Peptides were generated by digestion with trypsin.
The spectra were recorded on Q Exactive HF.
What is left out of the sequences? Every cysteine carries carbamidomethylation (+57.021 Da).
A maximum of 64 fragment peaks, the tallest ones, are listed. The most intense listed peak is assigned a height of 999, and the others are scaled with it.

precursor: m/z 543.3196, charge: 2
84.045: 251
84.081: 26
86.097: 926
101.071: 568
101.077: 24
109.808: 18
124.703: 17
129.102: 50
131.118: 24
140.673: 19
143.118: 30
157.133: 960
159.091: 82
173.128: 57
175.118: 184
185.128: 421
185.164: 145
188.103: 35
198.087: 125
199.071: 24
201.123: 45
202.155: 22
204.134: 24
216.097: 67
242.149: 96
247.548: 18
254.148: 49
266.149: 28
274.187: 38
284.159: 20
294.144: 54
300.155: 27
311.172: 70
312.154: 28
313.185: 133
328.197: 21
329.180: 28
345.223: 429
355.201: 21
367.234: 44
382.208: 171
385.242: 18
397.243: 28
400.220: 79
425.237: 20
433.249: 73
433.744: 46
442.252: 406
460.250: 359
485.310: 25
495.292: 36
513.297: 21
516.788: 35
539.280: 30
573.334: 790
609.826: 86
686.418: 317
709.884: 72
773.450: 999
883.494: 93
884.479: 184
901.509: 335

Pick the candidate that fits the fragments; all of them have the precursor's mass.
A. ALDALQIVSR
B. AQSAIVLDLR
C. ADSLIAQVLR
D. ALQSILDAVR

D

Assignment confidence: 99%
What each peak is: 175.118 [y1]; 274.187 [y2]; 345.223 [y3]; 460.250 [y4]; 573.334 [y5]; 686.418 [y6]; 773.450 [y7]; 901.509 [y8]; 185.128 [b2]; 313.185 [b3]; 400.220 [b4]; 513.297 [b5]; 328.197 [y3-NH3]; 883.494 [y8-H2O]; 884.479 [y8-NH3]; 442.252 [y8-H2O^2+]; 382.208 [b4-H2O]; 495.292 [b5-H2O]; 157.133 [a2]; 485.310 [a5]; 173.128 [internal-SI-CO]; 188.103 [internal-QS-CO]; 198.087 [internal-QS-H2O]; 201.123 [internal-SI]; 216.097 [internal-QS]; 242.149 [internal-LQ]; 300.155 [internal-LDA]; 311.172 [internal-LQS-H2O]; 329.180 [internal-LQS]; 84.045 [Imm-Q-NH3]; 86.097 [Imm-L/I]; 101.071 [Imm-Q]